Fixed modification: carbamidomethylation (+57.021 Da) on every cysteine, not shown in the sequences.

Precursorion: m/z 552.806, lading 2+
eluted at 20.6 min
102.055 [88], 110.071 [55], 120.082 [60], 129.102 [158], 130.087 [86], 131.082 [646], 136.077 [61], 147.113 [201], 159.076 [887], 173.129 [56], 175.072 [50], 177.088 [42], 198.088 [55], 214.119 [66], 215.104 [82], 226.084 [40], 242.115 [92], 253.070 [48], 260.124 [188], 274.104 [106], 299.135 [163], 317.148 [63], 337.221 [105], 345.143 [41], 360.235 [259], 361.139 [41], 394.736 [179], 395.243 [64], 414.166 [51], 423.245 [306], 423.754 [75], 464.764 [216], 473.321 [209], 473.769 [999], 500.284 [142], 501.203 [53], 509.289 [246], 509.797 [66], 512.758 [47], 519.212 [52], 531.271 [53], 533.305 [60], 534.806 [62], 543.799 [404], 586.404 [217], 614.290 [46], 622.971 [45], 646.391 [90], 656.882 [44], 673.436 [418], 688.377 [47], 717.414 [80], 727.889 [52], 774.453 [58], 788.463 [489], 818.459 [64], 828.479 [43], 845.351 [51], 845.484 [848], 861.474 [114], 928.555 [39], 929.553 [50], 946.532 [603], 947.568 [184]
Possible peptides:
1. SATGN(deam)SILGRK (confidence 99%)
Calculated monoisotopic mass: 1103.5935 Da
Cleavages seen: 9 of 10
Taxon: Homo sapiens
Neutral mass: 1103.597 Da
Residues whose order the peaks leave open: G9-R10
Annotated peaks:
| m/z | ion |
|---|---|
| 129.102 | y1-H2O |
| 130.087 | y1-NH3 |
| 131.082 | a2 |
| 147.113 | y1 |
| 159.076 | b2 |
| 242.115 | b3-H2O |
| 260.124 | b3 |
| 274.104 | int TGN(deam) |
| 299.135 | b4-H2O |
| 317.148 | b4 |
| 337.221 | y6(2+) |
| 345.143 | int ATGN(deam) |
| 360.235 | y3 |
| 394.736 | y7(2+) |
| 414.166 | b5-H2O |
| 423.245 | y8(2+) |
| 464.764 | y9-H2O(2+) |
| 473.321 | y4 |
| 473.769 | y9(2+) |
| 500.284 | y10-H2O(2+) |
| 509.289 | y10(2+) |
| 543.799 | prec-H2O(2+) |
| 586.404 | y5 |
| 673.436 | y6 |
| 788.463 | y7 |
| 845.484 | y8 |
| 946.532 | y9 |

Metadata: Origin (species): Homo sapiens. The peptides result from digestion with trypsin. Fragmentation: HCD.